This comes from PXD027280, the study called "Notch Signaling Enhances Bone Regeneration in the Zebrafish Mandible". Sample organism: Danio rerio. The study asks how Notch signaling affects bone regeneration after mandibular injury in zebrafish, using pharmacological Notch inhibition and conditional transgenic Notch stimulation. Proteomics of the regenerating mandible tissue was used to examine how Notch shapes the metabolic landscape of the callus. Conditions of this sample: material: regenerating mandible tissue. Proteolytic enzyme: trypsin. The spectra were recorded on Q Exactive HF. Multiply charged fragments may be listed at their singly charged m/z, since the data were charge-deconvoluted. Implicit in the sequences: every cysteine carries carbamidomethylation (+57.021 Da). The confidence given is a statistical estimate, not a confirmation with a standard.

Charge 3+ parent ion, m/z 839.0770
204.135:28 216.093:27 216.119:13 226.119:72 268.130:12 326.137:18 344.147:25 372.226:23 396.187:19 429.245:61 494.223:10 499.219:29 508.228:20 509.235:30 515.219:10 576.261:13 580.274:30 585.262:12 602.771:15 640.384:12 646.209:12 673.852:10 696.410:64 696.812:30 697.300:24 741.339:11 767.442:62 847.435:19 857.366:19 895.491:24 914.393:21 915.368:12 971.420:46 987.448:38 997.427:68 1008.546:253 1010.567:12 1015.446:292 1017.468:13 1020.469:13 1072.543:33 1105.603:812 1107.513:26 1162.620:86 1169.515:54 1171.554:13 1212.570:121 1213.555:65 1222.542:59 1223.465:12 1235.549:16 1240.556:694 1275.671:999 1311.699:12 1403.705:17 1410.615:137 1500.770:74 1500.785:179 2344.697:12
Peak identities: 204.135 -> y2, 226.119 -> internal PGA, 268.130 -> internal P[Oxidation]GP, 372.226 -> y4, 396.187 -> internal PGAP[Oxidation]G, 429.245 -> y5, 499.219 -> b11-H2O++, 508.228 -> b11++, 509.235 -> internal P[Oxidation]GPP[Oxidation]GA, 515.219 -> b5, 576.261 -> b13-H2O++, 585.262 -> b13++, 673.852 -> y16++, 696.410 -> y8, 696.812 -> b16-H2O++, 697.300 -> b16-NH3++, 767.442 -> y9, 857.366 -> b9, 895.491 -> y11, 914.393 -> b10, 987.448 -> b23++, 997.427 -> b11-H2O, 1008.546 -> y12, 1015.446 -> b11, 1105.603 -> y13, 1162.620 -> y14, 1169.515 -> b13, 1222.542 -> b14-H2O, 1240.556 -> b14, 1275.671 -> y15, 1403.705 -> y17, 1410.615 -> b16, 1500.785 -> y18
Best candidate: GDRGETGPSGTPGAP[Oxidation]GPP[Oxidation]GAAGPIGPAGK, strong
Monoisotopic mass: 2514.2099 Da; Mass error: -0.3 ppm; Share of listed intensity explained: 86%; Cleavages seen: 17 of 28; From protein: Chihuahua (col1a1a, Q6U1J5); Protein positions: 1018-1046; Organism: Danio rerio; Order not fixed by the main ion series: G1-E5, T6-S9, G19-A20, G22-P23, P26-A27, G28-K29